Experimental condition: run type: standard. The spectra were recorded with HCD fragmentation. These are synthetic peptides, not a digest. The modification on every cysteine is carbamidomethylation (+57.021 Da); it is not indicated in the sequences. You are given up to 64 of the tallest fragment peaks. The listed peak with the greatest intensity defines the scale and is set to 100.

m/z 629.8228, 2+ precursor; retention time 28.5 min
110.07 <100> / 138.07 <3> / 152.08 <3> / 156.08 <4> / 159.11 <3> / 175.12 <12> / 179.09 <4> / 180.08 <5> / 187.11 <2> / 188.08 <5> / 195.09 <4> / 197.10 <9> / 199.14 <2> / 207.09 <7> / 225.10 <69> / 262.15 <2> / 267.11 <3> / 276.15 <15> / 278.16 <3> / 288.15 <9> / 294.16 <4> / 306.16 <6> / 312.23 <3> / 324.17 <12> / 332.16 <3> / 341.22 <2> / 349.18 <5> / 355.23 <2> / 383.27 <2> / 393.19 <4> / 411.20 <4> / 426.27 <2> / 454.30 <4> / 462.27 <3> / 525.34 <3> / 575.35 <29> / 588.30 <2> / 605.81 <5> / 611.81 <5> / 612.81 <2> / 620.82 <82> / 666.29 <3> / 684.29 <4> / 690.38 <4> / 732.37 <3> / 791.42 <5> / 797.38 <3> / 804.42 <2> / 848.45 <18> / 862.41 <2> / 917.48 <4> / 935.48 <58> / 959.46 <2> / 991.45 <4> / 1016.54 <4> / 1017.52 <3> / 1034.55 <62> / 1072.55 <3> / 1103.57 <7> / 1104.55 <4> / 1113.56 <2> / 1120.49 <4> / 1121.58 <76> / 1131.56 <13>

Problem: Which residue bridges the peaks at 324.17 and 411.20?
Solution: A difference of 87.03 is observed; it matches serine (S), residue mass 87.03.

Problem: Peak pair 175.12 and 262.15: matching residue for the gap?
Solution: Taking the difference yields 87.03, in agreement with serine (S), residue mass 87.03.

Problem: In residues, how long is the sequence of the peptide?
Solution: 12 amino acid residues.

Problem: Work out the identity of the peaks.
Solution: y1 175.12, y2 262.15, y3 349.18, y4 462.27, y5 575.35, y6 690.38, y7 791.42, y8 848.45, y9 935.48, y10 1034.55, y11 1121.58, b2 225.10, b3 324.17, b4 411.20, b7 684.29, b8 797.38, y3-NH3 332.16, y9-H2O 917.48, y10-H2O 1016.54, y10-NH3 1017.52, y11-H2O 1103.57, y11-NH3 1104.55, b2-H2O 207.09, b3-H2O 306.16, b4-H2O 393.19, b7-H2O 666.29, a2 197.10, prec-H2O^2+ 620.82, internal-SV-CO 159.11, internal-SV 187.11, H immonium 110.07

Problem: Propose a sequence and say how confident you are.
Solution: HSVSGTDLLSSR, probability 99%